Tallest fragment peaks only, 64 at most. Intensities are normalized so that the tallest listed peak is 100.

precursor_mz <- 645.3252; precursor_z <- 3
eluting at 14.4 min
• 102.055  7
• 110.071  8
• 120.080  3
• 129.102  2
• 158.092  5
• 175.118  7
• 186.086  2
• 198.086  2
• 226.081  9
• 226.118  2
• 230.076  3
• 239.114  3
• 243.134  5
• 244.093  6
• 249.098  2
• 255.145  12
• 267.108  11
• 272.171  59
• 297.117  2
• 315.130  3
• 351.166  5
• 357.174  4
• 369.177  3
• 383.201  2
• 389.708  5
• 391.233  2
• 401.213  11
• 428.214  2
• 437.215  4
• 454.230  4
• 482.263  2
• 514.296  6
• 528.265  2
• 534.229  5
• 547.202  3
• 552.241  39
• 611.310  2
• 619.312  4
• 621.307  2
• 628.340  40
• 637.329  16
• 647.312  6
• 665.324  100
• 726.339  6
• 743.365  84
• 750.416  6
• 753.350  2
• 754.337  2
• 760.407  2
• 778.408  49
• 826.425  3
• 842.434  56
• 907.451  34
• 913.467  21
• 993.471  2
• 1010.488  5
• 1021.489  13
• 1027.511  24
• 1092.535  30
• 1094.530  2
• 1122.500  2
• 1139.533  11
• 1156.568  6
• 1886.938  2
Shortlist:
  HEGLDIIENAVDNLEPR (0.99)
Modified residues: none; Theoretical neutral mass: 1932.9541 Da; Error: -0.2 ppm; Bond coverage: 14 of 16; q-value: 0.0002; Precursor neutral mass: 1932.954 Da
Matched peaks:
imm E	102.055
imm H	110.071
y1-NH3	158.092
y1	175.118
NA internal	186.086
EN-H2O internal	226.081
DN internal	230.076
a2	239.114
IE internal	243.134
EN internal	244.093
b2-H2O	249.098
y2-NH3	255.145
b2	267.108
y2	272.171
ENA-H2O internal	297.117
ENA internal	315.130
IEN internal	357.174
y3-H2O	383.201
b7(2+)	389.708
y3	401.213
IENA internal	428.214
b4	437.215
b8(2+)	454.230
y4	514.296
b5-H2O	534.229
b5	552.241
y5-NH3	611.310
y5	628.340
a6	637.329
b6-H2O	647.312
b6	665.324
y6-NH3	726.339
y6	743.365
a7	750.416
b7	778.408
y7	842.434
b8	907.451
y8	913.467
y9-NH3	1010.488
b9	1021.489
y9	1027.511
b10	1092.535
y10-NH3	1139.533
y10	1156.568

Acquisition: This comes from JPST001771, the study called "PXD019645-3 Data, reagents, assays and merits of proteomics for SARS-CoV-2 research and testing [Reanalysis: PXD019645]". Sample conditions: material: cells. The protease here was trypsin. MS/MS acquired on Orbitrap Fusion Lumos.